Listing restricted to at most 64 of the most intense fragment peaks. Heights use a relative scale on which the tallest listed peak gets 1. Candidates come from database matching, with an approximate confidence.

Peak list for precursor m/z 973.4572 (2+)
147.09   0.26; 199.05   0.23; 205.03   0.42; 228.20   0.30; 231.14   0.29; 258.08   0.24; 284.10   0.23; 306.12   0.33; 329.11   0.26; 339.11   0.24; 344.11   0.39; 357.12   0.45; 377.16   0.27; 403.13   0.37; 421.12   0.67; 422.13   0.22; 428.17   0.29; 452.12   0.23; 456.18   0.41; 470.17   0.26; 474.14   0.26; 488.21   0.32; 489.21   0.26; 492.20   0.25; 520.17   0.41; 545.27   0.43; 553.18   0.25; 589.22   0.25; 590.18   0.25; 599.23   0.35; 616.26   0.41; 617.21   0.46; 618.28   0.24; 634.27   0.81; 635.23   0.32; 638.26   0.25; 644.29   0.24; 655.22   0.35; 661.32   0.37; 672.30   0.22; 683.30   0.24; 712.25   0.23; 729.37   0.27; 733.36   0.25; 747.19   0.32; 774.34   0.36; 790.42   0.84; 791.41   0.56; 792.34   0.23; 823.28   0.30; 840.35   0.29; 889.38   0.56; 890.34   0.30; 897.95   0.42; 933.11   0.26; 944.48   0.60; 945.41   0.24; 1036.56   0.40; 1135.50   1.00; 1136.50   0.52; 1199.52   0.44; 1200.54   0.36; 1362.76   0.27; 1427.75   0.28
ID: M[+15.9949]GTDVNIYM[+15.9949]VGVQEMVK - almost certain, 99%
Calculated monoisotopic mass: 1944.8995 Da | Error: +0.2 ppm | Bonds covered: 12 of 16 | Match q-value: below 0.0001 | Taxon: Trichodesmium erythraeum | Measured neutral mass: 1944.900 Da
Ion assignments: 147.09 (y1), 377.16 (y3), 634.27 (y5), 733.36 (y6), 790.42 (y7), 889.38 (y8), 1036.56 (y9), 1199.52 (y10), 205.03 (b2), 306.12 (b3), 421.12 (b4), 520.17 (b5), 747.19 (b7), 228.20 (y2-H2O), 403.13 (b4-H2O), 617.21 (b6-NH3), 729.37 (b7-H2O), 492.20 (a5), 616.26 (b6-H2O or y5-H2O), 422.13 (b4 iso1), 618.28 (b6-NH3 iso1), 635.23 (y5 iso1), 791.41 (y7 iso1), 890.34 (y8 iso1), 1200.54 (y10 iso1)

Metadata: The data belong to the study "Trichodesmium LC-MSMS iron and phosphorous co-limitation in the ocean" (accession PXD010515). The biological material was derived from Trichodesmium erythraeum IMS101. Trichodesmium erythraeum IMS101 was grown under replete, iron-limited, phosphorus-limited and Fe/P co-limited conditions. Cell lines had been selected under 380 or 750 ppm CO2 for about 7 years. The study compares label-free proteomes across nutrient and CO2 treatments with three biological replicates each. Conditions of this sample: strain: IMS101. enzyme=trypsin. Spectrometer: Orbitrap Fusion. Fragment m/z values are accurate only to about 0.5.